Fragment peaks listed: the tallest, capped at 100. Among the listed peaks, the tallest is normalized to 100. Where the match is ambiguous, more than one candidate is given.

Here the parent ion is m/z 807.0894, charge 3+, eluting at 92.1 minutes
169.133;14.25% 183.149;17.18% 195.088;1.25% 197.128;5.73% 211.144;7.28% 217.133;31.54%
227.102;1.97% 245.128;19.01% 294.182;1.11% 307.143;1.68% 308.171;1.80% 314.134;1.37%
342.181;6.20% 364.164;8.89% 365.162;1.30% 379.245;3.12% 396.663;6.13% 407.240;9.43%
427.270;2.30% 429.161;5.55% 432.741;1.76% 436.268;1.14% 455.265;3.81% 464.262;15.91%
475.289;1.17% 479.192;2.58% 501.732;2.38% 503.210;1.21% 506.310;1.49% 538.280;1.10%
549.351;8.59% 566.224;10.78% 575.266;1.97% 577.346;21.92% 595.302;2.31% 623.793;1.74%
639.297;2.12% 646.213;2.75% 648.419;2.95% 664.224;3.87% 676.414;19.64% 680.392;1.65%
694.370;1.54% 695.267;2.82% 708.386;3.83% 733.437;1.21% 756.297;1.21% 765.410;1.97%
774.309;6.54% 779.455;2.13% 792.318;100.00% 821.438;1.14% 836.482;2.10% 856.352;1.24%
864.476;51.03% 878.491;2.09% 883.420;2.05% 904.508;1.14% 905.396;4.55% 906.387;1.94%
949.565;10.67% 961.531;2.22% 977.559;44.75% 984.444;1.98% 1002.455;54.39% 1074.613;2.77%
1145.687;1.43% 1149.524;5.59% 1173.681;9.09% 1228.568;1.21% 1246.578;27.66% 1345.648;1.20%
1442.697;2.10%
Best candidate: AVVHGIVMGIPVPFPIPESDGC(cam)K
Assignment confidence: 98%
Chemical formula: C110H175N27O30S2; Theoretical neutral mass: 2418.2440 Da; Matched intensity: 93%; Residues the ladder does not order: A1-H4, M8-G9, C22-K23
Annotation: internal PV-CO at 169.133; internal IP-CO at 183.149; internal HG at 195.088; internal PV at 197.128; internal IP at 211.144; internal PF-CO at 217.133; internal PE at 227.102; internal PF at 245.128; internal PVP at 294.182; y2 at 307.143; internal HGI at 308.171; internal PES at 314.134; internal PFP at 342.181; y3 at 364.164; a4 at 379.245; y7^2 at 396.663; b4 at 407.240; internal PESD at 429.161; b9^2 at 432.741; a5 at 436.268; internal PFPI at 455.265; b5 at 464.262; y4 at 479.192; y9^2 at 501.732; a6 at 549.351; y5 at 566.224; y10^2 at 575.266; b6 at 577.346; y11^2 at 623.793; internal PIPESD at 639.297; internal PESDGC(cam) at 646.213; a7 at 648.419; b7 at 676.414; y6 at 695.267; y7-H2O at 774.309; y7 at 792.318; a9 at 836.482; b9 at 864.476; y8 at 905.396; a10 at 949.565; b10 at 977.559; y9-H2O at 984.444; y9 at 1002.455; b11 at 1074.613; a12 at 1145.687; y10 at 1149.524; b12 at 1173.681; y11-H2O at 1228.568; y11 at 1246.578; y12 at 1345.648; y13 at 1442.697

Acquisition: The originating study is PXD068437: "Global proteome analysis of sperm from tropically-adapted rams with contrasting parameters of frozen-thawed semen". Biological source: Ovis aries. Label-free shotgun proteomics of sperm from tropically adapted hair rams classified as high or low semen freezability based on the loss of post-thaw motility. Each ram contributed two pooled sperm samples, from odd- and even-numbered collection days, each run in technical duplicate. The aim was to find proteins linked to sperm cryotolerance. Recorded for this sample: strain: hair sheep. Digestion protease: trypsin. The mass spectrometer was Q Exactive Plus.